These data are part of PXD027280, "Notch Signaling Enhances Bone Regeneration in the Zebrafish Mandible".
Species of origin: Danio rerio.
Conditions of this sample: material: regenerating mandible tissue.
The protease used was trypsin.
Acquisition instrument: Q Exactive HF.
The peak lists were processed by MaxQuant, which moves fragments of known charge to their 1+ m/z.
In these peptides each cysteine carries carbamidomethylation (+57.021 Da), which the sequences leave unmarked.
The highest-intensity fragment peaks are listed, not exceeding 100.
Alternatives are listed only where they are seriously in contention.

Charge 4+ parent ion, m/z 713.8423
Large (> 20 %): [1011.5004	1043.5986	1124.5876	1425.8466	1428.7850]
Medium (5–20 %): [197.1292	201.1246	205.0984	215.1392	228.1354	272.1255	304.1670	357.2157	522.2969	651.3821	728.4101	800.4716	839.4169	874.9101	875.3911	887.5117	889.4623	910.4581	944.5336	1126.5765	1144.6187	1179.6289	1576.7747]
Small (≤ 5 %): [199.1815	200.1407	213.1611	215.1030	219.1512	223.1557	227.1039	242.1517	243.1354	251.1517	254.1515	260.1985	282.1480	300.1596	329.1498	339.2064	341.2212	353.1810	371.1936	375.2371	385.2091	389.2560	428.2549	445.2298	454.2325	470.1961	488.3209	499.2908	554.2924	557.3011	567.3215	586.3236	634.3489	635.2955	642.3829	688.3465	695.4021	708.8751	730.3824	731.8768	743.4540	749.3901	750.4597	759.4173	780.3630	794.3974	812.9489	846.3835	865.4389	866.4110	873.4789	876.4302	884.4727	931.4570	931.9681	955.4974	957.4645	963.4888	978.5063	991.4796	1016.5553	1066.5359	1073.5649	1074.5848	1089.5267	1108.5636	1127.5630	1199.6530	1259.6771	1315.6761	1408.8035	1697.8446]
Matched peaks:
| m/z | ion |
|---|---|
| 375.2371 | y3 |
| 488.3209 | y4 |
| 651.3821 | y5 |
| 750.4597 | y6 |
| 887.5117 | y7 |
| 1016.5553 | y8 |
| 1144.6187 | y9 |
| 1315.6761 | y11 |
| 708.8751 | y12++ |
| 1576.7747 | y13 |
| 846.3835 | y14++ |
| 874.9101 | y15++ |
| 931.4570 | y16++ |
| 242.1517 | b3 |
| 991.4796 | b9 |
| 634.3489 | y5-NH3 |
| 1127.5630 | y9-NH3 |
| 780.3630 | y13-NH3++ |
| 866.4110 | y15-NH3++ |
| 963.4888 | a9 |
Ranking:
#1 AVADYTLEQIGDCTGNQEHVYLSLR (0.90)
Molecular formula: C122H190N34O43S; Calculated monoisotopic mass: 2851.3447 Da; Precursor mass error: -1.6 ppm; Explained intensity: 15%; Backbone bonds with an ion: 14 of 24; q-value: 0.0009; Protein: Apolipoprotein Bb, tandem duplicate 1 isoform X1 (apobb.1, A0A8M2B7H0); Location: 447-471; Organism: Danio rerio; Residues the ladder does not order: A1-A3, D4-Q9, G15-N16, S23-R25